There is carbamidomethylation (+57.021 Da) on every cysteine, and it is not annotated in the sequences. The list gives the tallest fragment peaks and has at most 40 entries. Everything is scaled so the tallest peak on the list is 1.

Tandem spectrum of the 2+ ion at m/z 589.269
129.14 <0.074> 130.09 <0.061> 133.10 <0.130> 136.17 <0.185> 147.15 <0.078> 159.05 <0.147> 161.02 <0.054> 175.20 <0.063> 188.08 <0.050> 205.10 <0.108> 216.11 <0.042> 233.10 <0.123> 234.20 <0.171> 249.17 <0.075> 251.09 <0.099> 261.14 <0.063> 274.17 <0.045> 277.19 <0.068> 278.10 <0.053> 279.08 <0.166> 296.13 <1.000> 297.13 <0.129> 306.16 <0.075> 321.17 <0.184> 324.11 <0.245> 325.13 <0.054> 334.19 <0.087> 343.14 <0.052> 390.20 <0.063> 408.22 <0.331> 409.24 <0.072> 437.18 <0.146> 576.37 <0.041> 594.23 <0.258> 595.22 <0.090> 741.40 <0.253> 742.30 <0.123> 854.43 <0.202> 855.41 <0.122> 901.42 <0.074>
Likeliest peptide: CYLFWSSSK (99%)
Mods: only the fixed ones; Elemental formula: C55H76N12O15S; Bond coverage: 7 of 8; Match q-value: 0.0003
Peak identities: 129.14 (y1-18) | 133.10 (a1) | 136.17 (Imm-Y) | 147.15 (y1) | 159.05 (Imm-W) | 205.10 (y4^2) | 216.11 (y2-18) | 234.20 (y2) | 296.13 (a2) | 306.16 (b2-18) | 321.17 (y3) | 324.11 (b2) | 390.20 (y4-18) | 408.22 (y4) | 437.18 (b3) | 576.37 (y5-18) | 594.23 (y5) | 595.22 (y5+i) | 741.40 (y6) | 742.30 (y6+i) | 854.43 (y7) | 855.41 (y7+i)

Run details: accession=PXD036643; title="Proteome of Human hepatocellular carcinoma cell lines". Sample origin: Homo sapiens. Conditions of this sample: run type: fraction series; strain: HCCLM3; material: cultured cells; health: hepatocellular carcinoma; medium: DMEM with 10% fetal bovine serum; extract: whole-cell lysate tryptic peptides, high-pH reversed-phase fractionated; fraction: 6. Cleavage enzyme: trypsin. Fragmentation was carried out by HCD, with Q Exactive HF as the instrument. Fragment masses are of low resolution, good to about 0.5 m/z.